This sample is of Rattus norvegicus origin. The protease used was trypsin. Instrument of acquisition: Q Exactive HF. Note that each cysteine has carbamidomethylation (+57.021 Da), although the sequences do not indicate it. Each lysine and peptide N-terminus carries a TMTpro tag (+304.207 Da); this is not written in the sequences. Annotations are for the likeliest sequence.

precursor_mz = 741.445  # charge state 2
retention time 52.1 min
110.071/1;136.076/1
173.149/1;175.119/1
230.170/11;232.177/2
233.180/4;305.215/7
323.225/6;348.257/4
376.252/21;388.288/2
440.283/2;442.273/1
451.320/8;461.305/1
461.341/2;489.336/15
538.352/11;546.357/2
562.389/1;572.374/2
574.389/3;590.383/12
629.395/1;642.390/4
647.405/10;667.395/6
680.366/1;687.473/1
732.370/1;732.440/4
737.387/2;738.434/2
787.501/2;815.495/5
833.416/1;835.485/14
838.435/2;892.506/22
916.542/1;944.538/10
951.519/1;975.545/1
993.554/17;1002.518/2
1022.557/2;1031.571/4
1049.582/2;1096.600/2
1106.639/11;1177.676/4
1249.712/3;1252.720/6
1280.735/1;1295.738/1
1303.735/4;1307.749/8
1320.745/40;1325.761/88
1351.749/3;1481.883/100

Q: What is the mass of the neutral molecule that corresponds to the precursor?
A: A neutral mass of 1480.875 Da follows from (m/z − 1.00728) × 2.

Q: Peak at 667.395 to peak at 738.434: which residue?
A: Here the gap is 71.039, a match for alanine (A) with its residue mass of 71.037.

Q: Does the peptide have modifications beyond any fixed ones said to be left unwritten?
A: None to report.

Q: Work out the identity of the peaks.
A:
- 451.320: y1 +K
- 538.352: y2 +S
- 667.395: y3 +E
- 738.434: y4 +A
- 835.485: y5 +P
- 892.506: y6 +G
- 993.554: y7 +T
- 1106.639: y8 +L
- 376.252: b1 +A
- 489.336: b2 +L
- 590.383: b3 +T
- 647.405: b4 +G
- 815.495: b6 +PA
- 944.538: b7 +E
- 1031.571: b8 +S
- 975.545: y7-H2O
- 572.374: b3-H2O
- 629.395: b4-H2O
- 348.257: a1
- 461.341: a2
- 562.389: a3
- 787.501: a6
- 916.542: a7
- 732.440: precursor-H2O++
- 1481.883: precursor
- 305.215: cleaved tag

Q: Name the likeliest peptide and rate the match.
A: ALTGPAESK
Confidence: 99%
Also possible: n/a

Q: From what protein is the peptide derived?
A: Guanine nucleotide-binding protein G(z) subunit alpha (Gnaz, P19627), residues 109 to 117.

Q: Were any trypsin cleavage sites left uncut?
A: Count: 0.

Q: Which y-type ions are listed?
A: y1, y2, y3, y4, y5, y6, y7 and y8.

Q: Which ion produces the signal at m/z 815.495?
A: For m/z 815.495, the assignment is b6: the first 6 residues (ALTGPA), charge 1+.